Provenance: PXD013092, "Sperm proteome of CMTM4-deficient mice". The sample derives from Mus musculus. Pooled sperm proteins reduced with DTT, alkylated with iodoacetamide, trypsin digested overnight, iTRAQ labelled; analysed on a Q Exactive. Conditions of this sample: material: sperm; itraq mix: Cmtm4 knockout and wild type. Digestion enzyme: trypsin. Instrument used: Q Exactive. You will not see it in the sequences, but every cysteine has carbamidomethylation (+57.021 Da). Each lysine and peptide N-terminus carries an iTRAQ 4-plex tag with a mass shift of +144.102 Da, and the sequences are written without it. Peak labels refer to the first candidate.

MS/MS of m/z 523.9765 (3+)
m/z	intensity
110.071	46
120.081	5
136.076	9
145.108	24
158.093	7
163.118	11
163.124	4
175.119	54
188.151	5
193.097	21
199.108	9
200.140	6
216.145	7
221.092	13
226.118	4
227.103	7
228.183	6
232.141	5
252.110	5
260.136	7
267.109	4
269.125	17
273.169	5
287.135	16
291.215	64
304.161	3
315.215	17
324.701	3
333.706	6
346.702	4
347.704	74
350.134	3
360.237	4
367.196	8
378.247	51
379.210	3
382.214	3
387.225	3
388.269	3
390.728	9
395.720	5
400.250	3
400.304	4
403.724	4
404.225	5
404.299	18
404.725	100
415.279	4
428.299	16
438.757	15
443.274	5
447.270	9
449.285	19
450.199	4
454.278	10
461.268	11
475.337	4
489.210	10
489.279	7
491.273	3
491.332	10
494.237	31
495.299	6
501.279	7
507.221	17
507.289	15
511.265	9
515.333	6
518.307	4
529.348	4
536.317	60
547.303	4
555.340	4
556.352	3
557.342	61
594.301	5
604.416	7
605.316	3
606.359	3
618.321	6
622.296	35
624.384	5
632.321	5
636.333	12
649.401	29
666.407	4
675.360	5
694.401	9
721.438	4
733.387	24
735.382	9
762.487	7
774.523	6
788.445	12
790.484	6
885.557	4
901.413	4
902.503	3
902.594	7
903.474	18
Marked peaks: 404.725 (b6++) | 347.704 (b5++) | 291.215 (y1) | 557.342 (b4) | 536.317 (y4) | 378.247 (y2) | 110.071 (imm(H)) | 494.237 (internal IEHN) | 649.401 (y5) | 145.108 (intact tag) | 449.285 (y3) | 315.215 (b2) | 428.299 (b3) | 461.268 (b7++) | 694.401 (b5) | 762.487 (y6) | 216.145 (b1) | 188.151 (a1) | 252.110 (internal HN) | 395.720 (b6-H2O++) | 518.307 (parent-NH3+++) | 529.348 (a4) | 360.237 (y2-H2O) | 666.407 (a5) | 400.304 (a3) | 267.109 (internal EH)
Peptide candidates: {"AVIEHNLLSASK": "99%"}
Formula: C64[13C]6H120N18[15N]2O20
Explained intensity: 52%
Bonds covered: 11 of 11
Source protein: COP9 signalosome complex subunit 4 (Cops4, O88544)
Residues: 303-314
Species: Mus musculus
Neutral mass: 1568.908 Da
Stretches of unproven order: none